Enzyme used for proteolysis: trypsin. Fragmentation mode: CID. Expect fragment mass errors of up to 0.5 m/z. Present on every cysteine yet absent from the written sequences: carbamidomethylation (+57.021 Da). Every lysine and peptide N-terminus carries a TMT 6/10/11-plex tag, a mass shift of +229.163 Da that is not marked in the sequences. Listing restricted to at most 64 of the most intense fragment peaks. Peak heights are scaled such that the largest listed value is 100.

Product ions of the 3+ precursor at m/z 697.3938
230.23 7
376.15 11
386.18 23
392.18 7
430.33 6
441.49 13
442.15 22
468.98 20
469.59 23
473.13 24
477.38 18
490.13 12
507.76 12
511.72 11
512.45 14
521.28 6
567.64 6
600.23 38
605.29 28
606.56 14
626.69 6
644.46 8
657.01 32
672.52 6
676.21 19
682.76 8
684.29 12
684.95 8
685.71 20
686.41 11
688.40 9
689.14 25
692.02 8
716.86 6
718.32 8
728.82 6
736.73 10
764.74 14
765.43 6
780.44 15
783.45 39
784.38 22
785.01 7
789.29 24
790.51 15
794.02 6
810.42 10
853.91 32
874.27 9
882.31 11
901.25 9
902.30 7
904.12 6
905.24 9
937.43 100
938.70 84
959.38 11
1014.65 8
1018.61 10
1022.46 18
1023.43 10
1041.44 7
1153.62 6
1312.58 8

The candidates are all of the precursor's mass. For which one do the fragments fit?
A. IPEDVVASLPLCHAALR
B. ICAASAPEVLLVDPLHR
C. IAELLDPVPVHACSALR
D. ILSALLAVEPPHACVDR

IPEDVVASLPLCHAALR, choice A. Matches among the b and y ions: 11 for A, 4 for B, 4 for C and 4 for D.

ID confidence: near certain
Identified fragments: y4 = 430.33, y8^2+ or y13^3+ = 469.59, b7^2+ = 477.38, y11^2+ = 605.29, b11^2+ = 682.76, b4 = 684.29, b5-H2O = 765.43, b5 = 783.45, b5 13C = 784.38, y16^2+ = 874.27, y8 = 937.43, b9 = 1153.62